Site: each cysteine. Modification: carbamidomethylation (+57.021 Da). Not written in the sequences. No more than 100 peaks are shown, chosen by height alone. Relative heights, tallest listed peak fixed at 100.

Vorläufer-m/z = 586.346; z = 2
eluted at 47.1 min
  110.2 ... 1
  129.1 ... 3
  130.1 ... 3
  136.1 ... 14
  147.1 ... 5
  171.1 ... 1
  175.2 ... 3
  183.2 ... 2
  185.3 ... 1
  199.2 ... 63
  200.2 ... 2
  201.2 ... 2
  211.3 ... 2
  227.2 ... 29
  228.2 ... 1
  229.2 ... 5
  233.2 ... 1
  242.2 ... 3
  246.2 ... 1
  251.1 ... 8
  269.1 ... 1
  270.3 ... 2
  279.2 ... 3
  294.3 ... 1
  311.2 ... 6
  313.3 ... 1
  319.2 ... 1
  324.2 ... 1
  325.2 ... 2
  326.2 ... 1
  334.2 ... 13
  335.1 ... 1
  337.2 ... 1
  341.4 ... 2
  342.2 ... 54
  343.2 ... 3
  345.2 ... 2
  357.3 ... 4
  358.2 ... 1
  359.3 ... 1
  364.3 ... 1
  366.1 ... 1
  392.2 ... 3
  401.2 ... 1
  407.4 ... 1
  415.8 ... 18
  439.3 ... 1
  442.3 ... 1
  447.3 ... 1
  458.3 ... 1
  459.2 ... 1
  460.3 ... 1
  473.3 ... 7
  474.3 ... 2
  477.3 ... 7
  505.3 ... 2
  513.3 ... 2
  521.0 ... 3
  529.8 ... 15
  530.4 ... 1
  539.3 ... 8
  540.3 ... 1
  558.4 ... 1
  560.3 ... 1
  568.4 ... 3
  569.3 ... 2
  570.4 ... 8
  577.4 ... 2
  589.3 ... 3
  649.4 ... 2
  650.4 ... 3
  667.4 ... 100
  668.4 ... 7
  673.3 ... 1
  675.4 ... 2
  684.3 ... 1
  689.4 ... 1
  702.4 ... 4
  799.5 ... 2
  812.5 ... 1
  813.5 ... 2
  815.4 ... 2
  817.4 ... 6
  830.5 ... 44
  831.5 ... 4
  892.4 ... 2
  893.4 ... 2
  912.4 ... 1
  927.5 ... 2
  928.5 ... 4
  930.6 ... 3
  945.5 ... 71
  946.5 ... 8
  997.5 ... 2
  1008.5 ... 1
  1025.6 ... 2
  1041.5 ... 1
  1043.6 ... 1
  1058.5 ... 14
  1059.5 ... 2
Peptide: ILDYPGRPLK, confident, 99%
PTMs: none
Chemical formula: C55H90N14O14
Intensity explained: 78%
Backbone bonds with an ion: 7 of 9
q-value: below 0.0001
Observed mass: 1170.677 Da
Order taken from the database: G6-R7, P8-L9
Assigned peaks: 147.1 is y1, 357.3 is y3, 570.4 is y5, 667.4 is y6, 334.2 is y6 2+, 830.5 is y7, 415.8 is y7 2+, 945.5 is y8, 473.3 is y8 2+, 1058.5 is y9, 529.8 is y9 2+, 227.2 is b2, 342.2 is b3, 815.4 is b7, 1025.6 is b9, 129.1 is y1-H2O, 242.2 is y2-H2O, 650.4 is y6-NH3, 927.5 is y8-H2O, 928.5 is y8-NH3, 199.2 is a2, 477.3 is a4, 577.4 is precursor-H2O 2+, 136.1 is imm(Y), 358.2 is y3 isotope, 668.4 is y6 isotope, 831.5 is y7 isotope, 946.5 is y8 isotope, 1059.5 is y9 isotope

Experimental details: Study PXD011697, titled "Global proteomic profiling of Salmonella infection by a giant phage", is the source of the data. The sample under study is from Salmonella phage SPN3US. Proteolysis: trypsin. Which instrument? Orbitrap Fusion Lumos. MS2 resolution: low (0.5 m/z tolerance).